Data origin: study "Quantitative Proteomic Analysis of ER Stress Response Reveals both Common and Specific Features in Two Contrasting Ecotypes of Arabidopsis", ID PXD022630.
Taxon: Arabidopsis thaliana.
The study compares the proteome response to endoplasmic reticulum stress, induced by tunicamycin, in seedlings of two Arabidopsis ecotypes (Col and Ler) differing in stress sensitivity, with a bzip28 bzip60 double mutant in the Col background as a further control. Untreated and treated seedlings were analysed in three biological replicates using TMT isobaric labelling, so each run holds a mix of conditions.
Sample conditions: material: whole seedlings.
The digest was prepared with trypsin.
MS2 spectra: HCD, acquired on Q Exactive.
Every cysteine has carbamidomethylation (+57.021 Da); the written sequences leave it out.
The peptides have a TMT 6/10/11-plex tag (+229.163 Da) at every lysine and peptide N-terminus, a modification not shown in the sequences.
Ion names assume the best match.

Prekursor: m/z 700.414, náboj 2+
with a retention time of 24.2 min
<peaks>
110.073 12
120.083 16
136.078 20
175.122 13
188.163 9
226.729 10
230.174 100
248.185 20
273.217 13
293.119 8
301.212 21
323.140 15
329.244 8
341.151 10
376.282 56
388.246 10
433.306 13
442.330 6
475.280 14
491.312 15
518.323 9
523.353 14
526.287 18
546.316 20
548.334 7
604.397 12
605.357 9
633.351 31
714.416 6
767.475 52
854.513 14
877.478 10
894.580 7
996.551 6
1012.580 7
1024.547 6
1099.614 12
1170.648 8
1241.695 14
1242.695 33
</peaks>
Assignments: [(230.174, "intact tag"), (376.282, "y1"), (767.475, "y4"), (633.351, "b5"), (301.212, "b1"), (546.316, "b4"), (120.083, "F immonium"), (854.513, "y5"), (523.353, "y2"), (475.280, "b3"), (273.217, "a1"), (1099.614, "y8"), (877.478, "b7"), (388.246, "b2"), (605.357, "a5"), (518.323, "a4"), (1012.580, "y7"), (996.551, "a8"), (1024.547, "b8")]
Proposed peptides:
  ASSASPFFK: 99%
Chemical formula: C60[13C]8H104N12[15N]2O17 | Calculated mass: 1398.7913 Da | Share of listed intensity explained: 61% | Specificity: one end was not made by the enzyme | Residues the ladder does not order: P6-F7